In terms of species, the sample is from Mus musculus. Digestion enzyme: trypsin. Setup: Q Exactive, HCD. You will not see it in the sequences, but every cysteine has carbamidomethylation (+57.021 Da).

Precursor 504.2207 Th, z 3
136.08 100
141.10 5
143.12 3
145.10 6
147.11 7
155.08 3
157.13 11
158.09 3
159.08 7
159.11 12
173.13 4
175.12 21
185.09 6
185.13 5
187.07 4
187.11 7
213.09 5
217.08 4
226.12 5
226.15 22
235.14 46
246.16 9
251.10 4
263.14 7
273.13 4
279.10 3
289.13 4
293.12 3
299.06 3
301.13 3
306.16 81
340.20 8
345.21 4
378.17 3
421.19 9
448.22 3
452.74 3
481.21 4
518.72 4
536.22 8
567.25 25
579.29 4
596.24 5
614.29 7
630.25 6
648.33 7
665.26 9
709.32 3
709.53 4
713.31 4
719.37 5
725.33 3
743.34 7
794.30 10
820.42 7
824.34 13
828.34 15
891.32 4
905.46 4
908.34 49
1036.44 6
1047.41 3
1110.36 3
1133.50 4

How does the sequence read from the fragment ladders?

With m/z 504.2207 and charge 3+, the precursor has a neutral mass of 1509.640 Da.

y ladder, read from the C-terminal end, beginning with water plus a proton (19.018):
y1 175.12: +156.10 = R
y2 306.16: +131.04 = M
y3 421.19: +115.03 = D
y4 536.22: +115.03 = D
y5 665.26: +129.04 = E
y6 794.30: +129.04 = E
y7 908.34: +114.04 = N
y8 1036.44: +128.10 = K
y9 1133.50: +97.06 = P
Delta (MH+ - last y): 377.15 = a gap, left open

From a start of one proton (1.007), the b ions read from the N-terminal end:
b2 263.14: +262.13 = possibly V + Y (order not shown)
b3 378.17: +115.03 = D

Partial sequence: [262.13]DPKNEEDDMR.

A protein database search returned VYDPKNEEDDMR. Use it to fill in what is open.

262.13 Da is VY, whose residues add up to 262.132.
Total: 1509.641 Da calculated, 1509.640 Da from the precursor.

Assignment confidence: firm, 99%
Assigned peaks: 136.08 imm. Y, 158.09 y1-NH3, 175.12 y1, 185.09 internal DP-CO, 213.09 internal DP, 226.15 internal PK, 235.14 a2, 251.10 internal YD-CO, 263.14 b2, 279.10 internal YD, 289.13 y2-NH3, 306.16 y2, 340.20 internal PKN, 378.17 b3, 421.19 y3, 518.72 y8 2+, 536.22 y4, 567.25 y9 2+, 665.26 y5, 713.31 internal PKNEED, 794.30 y6, 891.32 y7-NH3, 908.34 y7, 1036.44 y8, 1133.50 y9